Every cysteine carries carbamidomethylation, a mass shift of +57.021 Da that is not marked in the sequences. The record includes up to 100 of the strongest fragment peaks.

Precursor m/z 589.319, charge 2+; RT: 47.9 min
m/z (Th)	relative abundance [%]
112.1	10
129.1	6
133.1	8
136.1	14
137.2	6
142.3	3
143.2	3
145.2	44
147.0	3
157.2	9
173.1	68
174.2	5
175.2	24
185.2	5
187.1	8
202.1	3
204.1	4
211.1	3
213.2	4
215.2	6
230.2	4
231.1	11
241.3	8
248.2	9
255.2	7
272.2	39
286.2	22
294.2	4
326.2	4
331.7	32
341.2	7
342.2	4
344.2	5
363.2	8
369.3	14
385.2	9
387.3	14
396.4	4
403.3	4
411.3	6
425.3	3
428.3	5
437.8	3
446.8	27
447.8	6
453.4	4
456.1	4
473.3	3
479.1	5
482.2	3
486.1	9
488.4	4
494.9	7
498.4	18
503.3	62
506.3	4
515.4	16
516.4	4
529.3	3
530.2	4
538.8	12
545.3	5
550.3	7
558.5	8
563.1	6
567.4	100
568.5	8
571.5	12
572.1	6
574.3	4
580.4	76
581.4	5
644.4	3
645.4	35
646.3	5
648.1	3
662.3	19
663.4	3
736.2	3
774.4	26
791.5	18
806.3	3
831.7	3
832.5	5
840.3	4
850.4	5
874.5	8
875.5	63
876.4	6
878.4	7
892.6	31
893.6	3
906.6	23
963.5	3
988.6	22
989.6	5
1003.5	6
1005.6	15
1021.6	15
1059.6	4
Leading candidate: TALTEFSRPR, probability 99%
PTMs: none
Molecular formula: C51H84N16O16
Calculated monoisotopic mass: 1176.6251 Da
Intensity explained: 63%
Cleavages seen: 9 of 9
Neutral mass: 1176.623 Da
Stretches of unproven order: none
Labelled peaks: p-H2O++ = 580.4, b2+ = 173.1, y7-NH3+ = 875.5, y8++ = 503.3, a2+ = 145.2, y2+ = 272.2, b6-H2O+ or y5-NH3+ = 645.4, y5++ = 331.7, y7+ = 892.6, y7++ = 446.8, y6-NH3+ = 774.4, y1+ = 175.2, b8+ = 906.6, b3+ = 286.2, y8-NH3+ = 988.6, y5+ = 662.3, y6+ = 791.5, y4-NH3+ or b5-H2O+ = 498.4, y4+ = 515.4, y8+ = 1005.6, b4-H2O+ = 369.3, b4+ = 387.3, y9++ = 538.8, y1-H2O+ = 157.2, y7-H2O+ = 874.5, y2-NH3+ = 255.2, b9+ = 1003.5, y7-NH3+ isotope = 876.4, y3-NH3+ = 411.3, y3+ = 428.3, y8-NH3+ isotope = 989.6, y9-NH3+ = 1059.6, y7+ isotope = 893.6, y5-H2O+ = 644.4

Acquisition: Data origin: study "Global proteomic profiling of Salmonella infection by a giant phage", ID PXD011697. Sample details: organism: Salmonella enterica serovar Typhimurium; material: cells; medium: M9CA medium with glucose. Proteins were cut into peptides with trypsin. Instrument used: Orbitrap Fusion Lumos. Fragment m/z values are accurate only to about 0.5.